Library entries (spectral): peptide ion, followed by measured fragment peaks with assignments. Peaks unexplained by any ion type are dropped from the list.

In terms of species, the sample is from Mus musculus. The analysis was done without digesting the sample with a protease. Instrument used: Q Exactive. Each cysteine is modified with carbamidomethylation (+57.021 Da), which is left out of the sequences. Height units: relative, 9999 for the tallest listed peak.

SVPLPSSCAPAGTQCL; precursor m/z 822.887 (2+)
[101.069, 1321] = imm. Q;
[133.043, 2541] = imm. C(cam);
[159.112, 1684] = a2;
[183.149, 4719] = internal-PL-28;
[185.091, 615] = internal-PS;
[187.107, 1587] = b2;
[211.143, 4731] = internal-PL;
[212.103, 527] = internal-TQ-18;
[230.113, 632] = internal-TQ;
[274.121, 1904] = y2-18;
[284.160, 4973] = b3;
[292.132, 8617] = y2;
[327.165, 605] = internal-PAGT;
[369.249, 989] = a4;
[395.230, 635] = internal-PLPS;
[397.244, 1631] = b4;
[402.179, 1382] = y3-18;
[403.165, 700] = y3-17;
[420.189, 1366] = y3;
[447.163, 524] = internal-GTQC;
[455.224, 1595] = internal-PAGTQ;
[503.190, 2035] = internal-PSSCA;
[560.246, 605] = y5-18;
[600.241, 595] = internal-PSSCAP;
[615.253, 1084] = internal-PAGTQC;
[642.288, 795] = internal-PLPSSC;
[728.332, 1148] = y7-18;
[729.323, 889] = y7-17;
[746.348, 9999] = y7;
[817.384, 1999] = y8;
[881.409, 2617] = b9-18;
[899.425, 1509] = b9;
[1124.527, 605] = b12;
[1230.509, 640] = y12-18;
[1248.534, 4060] = y12
Chance of being right: 0.99

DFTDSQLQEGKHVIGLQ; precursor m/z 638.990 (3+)
[101.071, 1263] = imm. Q;
[102.055, 1191] = imm. E;
[110.072, 1706] = imm. H;
[120.081, 5688] = imm. F;
[129.066, 436] = y1-18;
[130.050, 1734] = y1-17;
[143.118, 607] = internal-IG-28;
[147.076, 3816] = y1;
[171.112, 463] = internal-IG;
[217.081, 672] = internal-TD;
[235.107, 9999] = a2;
[258.108, 997] = internal-QE;
[260.160, 601] = y2;
[263.102, 1903] = b2;
[317.182, 530] = y3;
[353.180, 441] = internal-LQE-18;
[364.150, 448] = b3;
[371.192, 752] = internal-LQE;
[430.266, 640] = y4;
[851.505, 507] = y8;
[962.543, 474] = y9-18;
[980.553, 505] = y9;
[1091.592, 435] = y10-17;
[1108.609, 396] = y10;
[1221.700, 738] = y11;
[1436.781, 1420] = y13;
[1551.800, 2048] = y14;
[1652.859, 4643] = y15
Chance of being right: 0.99

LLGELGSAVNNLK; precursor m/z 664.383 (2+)
[102.055, 1478] = imm. E;
[129.102, 6908] = y1-18;
[147.113, 439] = y1;
[159.076, 475] = internal-SA;
[171.112, 906] = internal-LG;
[187.071, 1204] = internal-GE;
[199.180, 8783] = a2;
[215.138, 659] = internal-EL-28;
[227.175, 4135] = b2;
[243.132, 711] = internal-EL;
[284.196, 1811] = b3;
[300.155, 3420] = internal-LGE;
[374.239, 580] = y3;
[385.244, 1404] = a4;
[413.238, 2824] = b4;
[471.255, 704] = y4-17;
[488.281, 2141] = y4;
[587.349, 1449] = y5;
[658.389, 1335] = y6;
[745.419, 2339] = y7;
[785.419, 879] = y8-17;
[802.440, 9999] = y8;
[898.501, 402] = y9-17;
[915.525, 5258] = y9;
[1044.567, 589] = y10;
[1083.574, 1072] = y11-18;
[1101.581, 9667] = y11;
[1214.667, 921] = y12
Chance of being right: 0.99